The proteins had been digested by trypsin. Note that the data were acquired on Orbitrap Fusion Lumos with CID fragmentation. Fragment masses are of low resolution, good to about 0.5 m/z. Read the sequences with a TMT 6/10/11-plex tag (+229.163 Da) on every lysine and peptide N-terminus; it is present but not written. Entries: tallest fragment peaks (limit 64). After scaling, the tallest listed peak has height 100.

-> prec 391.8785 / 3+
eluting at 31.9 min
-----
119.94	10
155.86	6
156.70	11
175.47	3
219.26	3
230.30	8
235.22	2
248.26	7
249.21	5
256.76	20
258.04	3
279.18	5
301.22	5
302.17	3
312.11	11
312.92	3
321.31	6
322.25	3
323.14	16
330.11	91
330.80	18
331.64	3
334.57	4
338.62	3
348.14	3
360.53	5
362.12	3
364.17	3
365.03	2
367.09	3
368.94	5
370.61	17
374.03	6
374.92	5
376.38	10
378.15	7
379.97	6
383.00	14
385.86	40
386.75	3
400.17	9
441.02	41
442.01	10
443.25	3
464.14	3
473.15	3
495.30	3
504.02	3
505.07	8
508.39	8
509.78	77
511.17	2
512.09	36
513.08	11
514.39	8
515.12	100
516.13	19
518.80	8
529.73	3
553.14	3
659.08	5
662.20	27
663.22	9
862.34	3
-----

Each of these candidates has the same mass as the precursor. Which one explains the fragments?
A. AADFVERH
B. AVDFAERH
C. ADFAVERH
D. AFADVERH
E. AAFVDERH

B, that is, AVDFAERH.

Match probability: 0.99
Labelled peaks: 119.94 immonium F | 155.86 y1 | 156.70 y2++ | 256.76 y4++ | 312.11 y2 | 330.11 y5++ | 367.09 b5++ | 385.86 precursor-H2O+++ | 400.17 b2 | 441.02 y3 | 442.01 y3 isotope | 509.78 b7++ | 512.09 y4 | 513.08 y4 isotope | 515.12 b3 | 516.13 b3 isotope | 662.20 b4 | 663.22 b4 isotope | 862.34 b6